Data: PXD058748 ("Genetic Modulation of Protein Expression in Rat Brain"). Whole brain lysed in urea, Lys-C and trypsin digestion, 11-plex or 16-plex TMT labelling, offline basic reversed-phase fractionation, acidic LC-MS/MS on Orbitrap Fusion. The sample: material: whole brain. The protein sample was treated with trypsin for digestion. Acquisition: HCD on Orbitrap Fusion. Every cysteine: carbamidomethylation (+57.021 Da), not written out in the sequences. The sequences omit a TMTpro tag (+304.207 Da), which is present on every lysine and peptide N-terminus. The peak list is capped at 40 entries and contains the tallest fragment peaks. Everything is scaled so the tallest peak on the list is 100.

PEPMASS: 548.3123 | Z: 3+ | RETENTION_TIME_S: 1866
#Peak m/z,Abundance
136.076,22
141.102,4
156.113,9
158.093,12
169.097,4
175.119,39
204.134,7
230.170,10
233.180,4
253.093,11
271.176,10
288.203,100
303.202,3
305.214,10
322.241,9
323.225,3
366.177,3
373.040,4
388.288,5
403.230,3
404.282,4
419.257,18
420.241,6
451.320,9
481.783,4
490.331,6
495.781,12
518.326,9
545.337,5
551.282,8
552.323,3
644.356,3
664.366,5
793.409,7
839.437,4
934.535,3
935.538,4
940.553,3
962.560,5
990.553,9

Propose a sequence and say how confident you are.
- RTLEGELHDLR | 0.99

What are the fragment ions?
158.093 [y1-17] | 175.119 [y1] | 253.093 [internal HD] | 271.176 [y2-17] | 288.203 [y2] | 305.214 [tag ion] | 366.177 [internal LHD] | 403.230 [y3] | 495.781 [b6^2+] | 545.337 [b2-17] | 552.323 [b7^2+] | 839.437 [y7] | 962.560 [a6] | 990.553 [b6]